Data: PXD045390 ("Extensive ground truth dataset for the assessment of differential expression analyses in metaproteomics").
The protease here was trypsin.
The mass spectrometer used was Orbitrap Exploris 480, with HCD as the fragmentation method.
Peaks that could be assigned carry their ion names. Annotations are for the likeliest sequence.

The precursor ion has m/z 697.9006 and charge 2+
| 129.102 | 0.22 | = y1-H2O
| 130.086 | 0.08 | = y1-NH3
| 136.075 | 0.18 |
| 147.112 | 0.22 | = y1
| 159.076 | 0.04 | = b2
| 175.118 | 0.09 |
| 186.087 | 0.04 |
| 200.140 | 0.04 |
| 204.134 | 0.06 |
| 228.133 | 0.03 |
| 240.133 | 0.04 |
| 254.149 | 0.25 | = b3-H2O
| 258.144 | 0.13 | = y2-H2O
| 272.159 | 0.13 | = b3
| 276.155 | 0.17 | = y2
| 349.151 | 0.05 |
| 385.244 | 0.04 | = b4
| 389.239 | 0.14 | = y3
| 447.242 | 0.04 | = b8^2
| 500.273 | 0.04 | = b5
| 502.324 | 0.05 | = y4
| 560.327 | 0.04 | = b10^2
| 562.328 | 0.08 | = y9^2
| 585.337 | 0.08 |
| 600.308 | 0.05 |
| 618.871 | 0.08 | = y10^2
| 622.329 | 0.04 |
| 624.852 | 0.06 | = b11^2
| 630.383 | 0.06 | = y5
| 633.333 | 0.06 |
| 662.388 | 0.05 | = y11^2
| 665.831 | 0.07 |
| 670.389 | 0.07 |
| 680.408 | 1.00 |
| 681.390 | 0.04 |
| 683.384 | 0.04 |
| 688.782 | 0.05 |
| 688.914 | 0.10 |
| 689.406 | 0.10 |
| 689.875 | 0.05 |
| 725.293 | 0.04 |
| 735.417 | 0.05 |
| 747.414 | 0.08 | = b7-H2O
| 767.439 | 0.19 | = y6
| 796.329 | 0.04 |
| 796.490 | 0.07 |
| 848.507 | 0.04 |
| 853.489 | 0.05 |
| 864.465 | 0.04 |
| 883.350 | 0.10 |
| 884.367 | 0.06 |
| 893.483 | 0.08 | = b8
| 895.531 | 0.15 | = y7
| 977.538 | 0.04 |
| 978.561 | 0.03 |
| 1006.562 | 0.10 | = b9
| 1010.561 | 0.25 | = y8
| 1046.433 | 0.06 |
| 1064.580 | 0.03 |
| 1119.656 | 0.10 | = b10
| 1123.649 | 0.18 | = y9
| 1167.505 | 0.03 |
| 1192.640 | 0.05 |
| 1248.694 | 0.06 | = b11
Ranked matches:
* ASILDKHQILEK: very strong, 99%
Modifications: none | Calculated mass: 1393.7929 Da | Intensity explained: 51% | Bond coverage: 11 of 11 | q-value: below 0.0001 | Precursor neutral mass: 1393.787 Da
Probable co-eluting peptide: RGEAVGLLGPNGAGK, charge 2, m/z 698.39; its peaks: y2 at 204.13, y7 at 600.31, b7 at 683.38, b9 at 853.49, b11 at 1064.58, b13 at 1192.64